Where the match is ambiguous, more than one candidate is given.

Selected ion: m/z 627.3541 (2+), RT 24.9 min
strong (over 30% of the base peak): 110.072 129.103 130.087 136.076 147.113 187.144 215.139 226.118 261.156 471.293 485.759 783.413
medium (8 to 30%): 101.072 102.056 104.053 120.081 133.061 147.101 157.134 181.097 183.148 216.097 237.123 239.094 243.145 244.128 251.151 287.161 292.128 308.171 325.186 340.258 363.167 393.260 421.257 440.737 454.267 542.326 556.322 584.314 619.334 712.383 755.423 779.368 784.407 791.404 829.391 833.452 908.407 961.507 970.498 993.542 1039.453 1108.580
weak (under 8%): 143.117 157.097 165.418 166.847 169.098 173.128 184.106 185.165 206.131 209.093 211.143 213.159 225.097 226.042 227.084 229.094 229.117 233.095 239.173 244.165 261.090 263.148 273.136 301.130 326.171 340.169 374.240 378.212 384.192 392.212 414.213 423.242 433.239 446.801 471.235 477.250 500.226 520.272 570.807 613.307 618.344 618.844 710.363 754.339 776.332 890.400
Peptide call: LGLHYQAPLNK (0.99)
PTMs: none | Formula: C58H92N16O15 | Theoretical neutral mass: 1252.6928 Da | Mass error: +0.7 ppm | Matched intensity: 53% | Backbone bonds with an ion: 9 of 10 | Measured neutral mass: 1252.694 Da | Order not shown by the fragments: G2-L3
Annotated peaks: 147.113 = y_1; 261.156 = y_2; 374.240 = y_3; 471.293 = y_4; 542.326 = y_5; 833.452 = y_7; 970.498 = y_8; 485.759 = y_8^2; 570.807 = y_10^2; 421.257 = b_4; 584.314 = b_5; 712.383 = b_6; 783.413 = b_7; 392.212 = b_7^2; 440.737 = b_8^2; 993.542 = b_9; 129.103 = y_1-H2O; 130.087 = y_1-NH3; 243.145 = y_2-H2O; 244.128 = y_2-NH3; 454.267 = y_4-NH3; 477.250 = y_8-NH3^2; 143.117 = a_2; 393.260 = a_4; 556.322 = a_5; 755.423 = a_7; 618.344 = precursor-H2O^2; 618.844 = precursor-NH3^2; 308.171 = internal-GLH; 325.186 = internal-PLN; 363.167 = internal-YQA; 414.213 = internal-LHY; 471.235 = internal-GLHY; 500.226 = internal-HYQA; 101.072 = immonium Q; 110.072 = immonium H; 136.076 = immonium Y

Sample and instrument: Proteolysis was carried out with trypsin. Note that the data were acquired on Q Exactive HF with HCD fragmentation.